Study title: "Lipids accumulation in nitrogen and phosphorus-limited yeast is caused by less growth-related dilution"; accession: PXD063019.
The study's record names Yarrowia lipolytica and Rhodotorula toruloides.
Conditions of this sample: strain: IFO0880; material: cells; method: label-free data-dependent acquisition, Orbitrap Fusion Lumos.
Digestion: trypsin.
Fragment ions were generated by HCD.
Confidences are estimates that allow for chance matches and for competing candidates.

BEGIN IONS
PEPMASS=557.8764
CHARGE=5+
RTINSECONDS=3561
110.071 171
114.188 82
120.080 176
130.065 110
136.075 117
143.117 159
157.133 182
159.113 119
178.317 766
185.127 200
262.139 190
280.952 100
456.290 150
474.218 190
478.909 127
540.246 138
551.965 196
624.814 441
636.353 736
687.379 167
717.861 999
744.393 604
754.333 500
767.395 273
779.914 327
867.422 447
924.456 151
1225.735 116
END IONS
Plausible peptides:
1. GFC[Nethylmaleimide]HLAIGQEAVSVGMHHAIKPDDK - 90%
Calculated mass: 2784.3476 Da; Error: -0.7 ppm; Intensity explained: 49%; Cleavages seen: 7 of 24; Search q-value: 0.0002; Neutral mass: 2784.346 Da; Residues whose order the peaks leave open: G1-A6, G8-A11, S13-V14, G15-K21, P22-D23, D24-K25
Ions assigned:
262.139 y2 +DK
474.218 y4 +PD
624.814 y11++
717.861 y13++ +SV
478.909 y13+++
767.395 y14++ +V
754.333 b6
867.422 b7 +I
157.133 LA-CO internal
185.127 LA internal
110.071 immonium H
120.080 immonium F